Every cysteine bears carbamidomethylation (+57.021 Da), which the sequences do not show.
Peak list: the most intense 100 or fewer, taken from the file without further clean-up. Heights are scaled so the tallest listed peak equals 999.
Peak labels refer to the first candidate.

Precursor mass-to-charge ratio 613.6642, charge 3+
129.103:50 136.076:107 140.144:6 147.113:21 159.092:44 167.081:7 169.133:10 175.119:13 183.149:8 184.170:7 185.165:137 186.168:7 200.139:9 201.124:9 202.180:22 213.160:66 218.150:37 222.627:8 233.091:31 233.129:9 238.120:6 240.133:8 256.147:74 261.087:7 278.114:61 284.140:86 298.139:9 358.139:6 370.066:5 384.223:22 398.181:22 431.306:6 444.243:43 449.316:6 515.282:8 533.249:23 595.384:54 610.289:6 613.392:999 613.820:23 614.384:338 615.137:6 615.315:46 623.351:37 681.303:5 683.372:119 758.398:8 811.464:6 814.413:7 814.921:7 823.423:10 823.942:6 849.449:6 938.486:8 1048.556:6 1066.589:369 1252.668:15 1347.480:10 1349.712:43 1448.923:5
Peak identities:
1066.589: y11
185.165: a2
683.372: y7
136.076: immonium Y
284.140: PW internal
256.147: PW-CO internal
213.160: b2
278.114: YN internal
129.103: y1-H2O
159.092: immonium W
444.243: y4
1349.712: y13
218.150: y2
398.181: NPW internal
384.223: PSAK internal
147.113: y1
1252.668: y12
298.139: APE internal
200.139: y2-H2O
201.124: y2-NH3
222.627: y4^2+
515.282: y5
240.133: PAA internal
186.168: a2 iso1
811.464: y8
Best match: LVYNPWPSAKPAAPEAK
How sure: 0.99
Formula: C87H131N21O23
Calculated mass: 1837.9727 Da
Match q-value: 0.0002
Observed mass: 1837.971 Da

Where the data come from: The biological source of the sample is Verticillium dahliae JR2. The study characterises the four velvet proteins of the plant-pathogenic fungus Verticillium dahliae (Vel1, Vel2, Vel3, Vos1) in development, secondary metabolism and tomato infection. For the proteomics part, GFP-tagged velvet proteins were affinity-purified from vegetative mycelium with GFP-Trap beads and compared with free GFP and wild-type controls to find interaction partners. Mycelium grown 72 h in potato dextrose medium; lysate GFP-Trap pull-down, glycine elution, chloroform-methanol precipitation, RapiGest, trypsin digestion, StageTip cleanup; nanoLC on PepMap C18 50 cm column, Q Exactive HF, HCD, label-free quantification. Sample details: strain: JR2; material: mycelium; medium: potato dextrose medium; time: 72 h growth; extract: GFP-Trap affinity pull-down. Digestion of the proteins employed trypsin. Acquired on Q Exactive HF. The peak lists were processed by MaxQuant, which moves fragments of known charge to their 1+ m/z.